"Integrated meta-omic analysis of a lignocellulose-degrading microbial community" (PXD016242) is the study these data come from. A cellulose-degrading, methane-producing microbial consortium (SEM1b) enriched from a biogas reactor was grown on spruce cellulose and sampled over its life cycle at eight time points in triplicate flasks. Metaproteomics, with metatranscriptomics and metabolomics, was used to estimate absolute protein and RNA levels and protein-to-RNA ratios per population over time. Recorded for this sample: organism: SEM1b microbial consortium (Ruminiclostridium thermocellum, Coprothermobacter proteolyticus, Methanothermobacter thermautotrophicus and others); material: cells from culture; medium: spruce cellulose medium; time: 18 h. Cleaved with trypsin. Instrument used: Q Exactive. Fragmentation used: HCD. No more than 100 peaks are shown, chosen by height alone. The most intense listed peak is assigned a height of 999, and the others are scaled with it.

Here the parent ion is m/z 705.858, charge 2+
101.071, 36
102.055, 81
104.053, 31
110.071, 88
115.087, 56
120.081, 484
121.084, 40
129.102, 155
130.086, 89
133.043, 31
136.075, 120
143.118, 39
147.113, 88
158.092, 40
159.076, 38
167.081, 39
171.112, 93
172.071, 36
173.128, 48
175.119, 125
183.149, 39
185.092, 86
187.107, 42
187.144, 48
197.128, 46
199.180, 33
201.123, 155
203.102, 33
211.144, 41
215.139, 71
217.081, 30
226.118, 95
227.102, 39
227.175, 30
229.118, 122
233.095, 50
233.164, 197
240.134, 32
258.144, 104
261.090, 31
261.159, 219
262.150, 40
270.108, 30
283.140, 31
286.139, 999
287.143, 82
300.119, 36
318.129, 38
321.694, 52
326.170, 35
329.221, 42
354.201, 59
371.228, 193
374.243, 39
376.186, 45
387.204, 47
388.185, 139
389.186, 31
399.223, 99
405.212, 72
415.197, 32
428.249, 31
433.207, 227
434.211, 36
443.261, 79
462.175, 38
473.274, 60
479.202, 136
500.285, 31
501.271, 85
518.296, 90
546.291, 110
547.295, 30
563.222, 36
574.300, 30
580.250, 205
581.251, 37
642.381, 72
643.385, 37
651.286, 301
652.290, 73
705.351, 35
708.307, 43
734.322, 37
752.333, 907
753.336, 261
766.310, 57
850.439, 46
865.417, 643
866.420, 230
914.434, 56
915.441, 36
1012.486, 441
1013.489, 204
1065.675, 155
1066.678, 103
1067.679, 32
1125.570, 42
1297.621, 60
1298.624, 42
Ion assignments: y1 = 175.119 | y2 = 262.150 | y4 = 479.202 | y5 = 580.250 | y6 = 651.286 | y7 = 752.333 | y8 = 865.417 | y9 = 1012.486 | y10 = 1125.570 | y12 = 1297.621 | b2 = 171.112 | b3 = 286.139 | b4 = 399.223 | b5 = 546.291 | y1-NH3 = 158.092 | y4-NH3 = 462.175 | y5-NH3 = 563.222 | y7-H2O = 734.322 | a2 = 143.118 | a3 = 258.144 | a4 = 371.228 | a5 = 518.296 | internal TG = 159.076 | internal IT-CO = 187.144 | internal IT-H2O = 197.128 | internal DL-CO = 201.123 | internal IT = 215.139 | internal DL = 229.118 | internal LF-CO = 233.164 | internal LF = 261.159 | internal LFI = 374.243 | internal DLF = 376.186 | internal GDLF = 433.207 | imm. F = 120.081 | imm. C(cam) = 133.043 | imm. F M+1 = 121.084 | b3 M+1 = 287.143 | internal GDLF M+1 = 434.211 | b5 M+1 = 547.295 | y5 M+1 = 581.251 | y6 M+1 = 652.290 | y7 M+1 = 753.336 | y8 M+1 = 866.420 | y9 M+1 = 1013.489 | y12 M+1 = 1298.624
Hits:
#1 IGDLFITATGC[Carbamidomethyl]SR, very high, 99%
Formula: C60H99N17O20S
Matched intensity: 71%
Bonds covered: 11 of 12
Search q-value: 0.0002
Source protein: Adenosylhomocysteinase (ahcY, A3DEQ3)
Location: 261-273
Neutral mass: 1409.701 Da
Stretches of unproven order: G10-C11